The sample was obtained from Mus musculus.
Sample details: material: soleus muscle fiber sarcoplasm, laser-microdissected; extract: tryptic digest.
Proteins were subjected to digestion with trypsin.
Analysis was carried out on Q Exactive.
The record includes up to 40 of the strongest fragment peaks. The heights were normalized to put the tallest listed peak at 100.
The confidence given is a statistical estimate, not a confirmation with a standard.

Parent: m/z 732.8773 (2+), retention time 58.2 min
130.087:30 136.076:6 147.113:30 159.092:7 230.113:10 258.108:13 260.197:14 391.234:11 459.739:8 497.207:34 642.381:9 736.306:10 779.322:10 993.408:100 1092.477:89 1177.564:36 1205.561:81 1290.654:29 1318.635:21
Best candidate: [Carbamidomethyl]-AEWYRDDVLLK
Chance of being right: 60%
Next best: AE[Carbamidomethyl]WYRDDVLLK (confidence 10%)
Marked peaks under the best match: 147.113 is y1; 260.197 is y2; 258.108 is b2; 993.408 is b7; 497.207 is b7++; 1092.477 is b8; 1205.561 is b9; 1318.635 is b10; 130.087 is y1-NH3; 230.113 is a2; 1177.564 is a9; 1290.654 is a10; 136.076 is immonium Y; 159.092 is immonium W